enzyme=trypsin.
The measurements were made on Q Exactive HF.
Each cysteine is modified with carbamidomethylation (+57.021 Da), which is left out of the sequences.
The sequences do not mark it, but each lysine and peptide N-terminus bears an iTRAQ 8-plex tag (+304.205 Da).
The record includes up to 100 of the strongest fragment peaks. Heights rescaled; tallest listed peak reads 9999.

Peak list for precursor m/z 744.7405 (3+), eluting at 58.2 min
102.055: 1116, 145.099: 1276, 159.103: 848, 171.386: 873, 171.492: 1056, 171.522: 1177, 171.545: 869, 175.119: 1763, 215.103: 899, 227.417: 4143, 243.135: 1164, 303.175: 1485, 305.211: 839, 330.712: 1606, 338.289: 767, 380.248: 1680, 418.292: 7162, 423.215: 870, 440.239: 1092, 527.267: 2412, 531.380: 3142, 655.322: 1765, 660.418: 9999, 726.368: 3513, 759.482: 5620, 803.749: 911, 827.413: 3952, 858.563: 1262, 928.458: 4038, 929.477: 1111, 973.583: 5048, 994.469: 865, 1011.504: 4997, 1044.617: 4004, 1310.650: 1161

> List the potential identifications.
IIEVVDAIM(ox)TTAQSHQR
Match probability: 90%

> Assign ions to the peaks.
175.12 y1; 303.18 y2; 440.24 y3; 527.27 y4; 655.32 y5; 726.37 y6; 827.41 y7; 928.46 y8; 418.29 b1; 531.38 b2; 660.42 b3; 759.48 b4; 858.56 b5; 973.58 b6; 1044.62 b7; 423.22 y3-NH3; 1310.65 y12-CH4SO; 215.10 int(VD); 243.14 int(IE); 102.06 E immonium; 305.21 tag ion

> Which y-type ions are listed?
y1, y2, y3, y4, y5, y6, y7 and y8.

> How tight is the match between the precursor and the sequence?
Computed m/z 744.7368, giving +4.9 ppm error.

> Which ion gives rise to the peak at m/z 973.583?
What appears at m/z 973.583 is b6, namely the first 6 residues (IIEVVD), charge 1+.

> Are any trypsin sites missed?
Zero missed sites.